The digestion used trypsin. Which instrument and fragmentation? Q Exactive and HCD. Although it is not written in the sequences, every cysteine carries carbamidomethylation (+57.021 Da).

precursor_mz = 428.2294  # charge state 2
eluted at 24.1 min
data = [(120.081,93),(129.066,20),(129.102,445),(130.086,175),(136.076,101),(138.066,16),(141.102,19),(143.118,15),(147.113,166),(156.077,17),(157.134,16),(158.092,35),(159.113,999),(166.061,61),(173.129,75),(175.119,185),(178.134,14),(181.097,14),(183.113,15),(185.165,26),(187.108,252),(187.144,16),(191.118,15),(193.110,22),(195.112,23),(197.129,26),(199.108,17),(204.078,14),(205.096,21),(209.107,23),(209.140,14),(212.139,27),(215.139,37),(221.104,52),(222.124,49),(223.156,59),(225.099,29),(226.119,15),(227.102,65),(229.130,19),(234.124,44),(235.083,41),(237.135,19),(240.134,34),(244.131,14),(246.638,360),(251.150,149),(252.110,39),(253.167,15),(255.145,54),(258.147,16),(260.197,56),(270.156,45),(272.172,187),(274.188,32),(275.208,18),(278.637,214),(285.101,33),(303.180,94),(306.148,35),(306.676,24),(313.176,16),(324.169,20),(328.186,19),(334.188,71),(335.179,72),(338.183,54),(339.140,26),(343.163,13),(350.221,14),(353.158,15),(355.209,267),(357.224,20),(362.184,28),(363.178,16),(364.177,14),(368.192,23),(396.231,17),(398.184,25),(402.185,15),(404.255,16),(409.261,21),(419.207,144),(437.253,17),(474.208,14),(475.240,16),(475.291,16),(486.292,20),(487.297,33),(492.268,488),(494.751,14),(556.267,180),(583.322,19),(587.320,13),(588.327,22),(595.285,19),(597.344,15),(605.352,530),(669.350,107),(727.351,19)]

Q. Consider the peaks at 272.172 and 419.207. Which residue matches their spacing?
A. The difference is 147.035, which corresponds to methionine (M) with oxidation, residue mass 147.035.

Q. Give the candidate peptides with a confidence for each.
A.
1) SVLHM[+15.9949]PR (99%)

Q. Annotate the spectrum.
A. 158.09 = y1-NH3 | 159.11 = a2 | 175.12 = y1 | 187.11 = b2 | 246.64 = y4-CH4SO²⁺ | 255.15 = y2-NH3 | 272.17 = y2 | 278.64 = y4²⁺ | 303.18 = y5-CH4SO²⁺ | 335.18 = y5²⁺ | 350.22 = int VLH | 355.21 = y3-CH4SO | 396.23 = precursor-CH4SO²⁺ | 398.18 = int LHM[+15.9949] | 402.19 = y3-NH3 | 419.21 = y3 | 437.25 = b4 | 492.27 = y4-CH4SO | 556.27 = y4 | 605.35 = y5-CH4SO | 669.35 = y5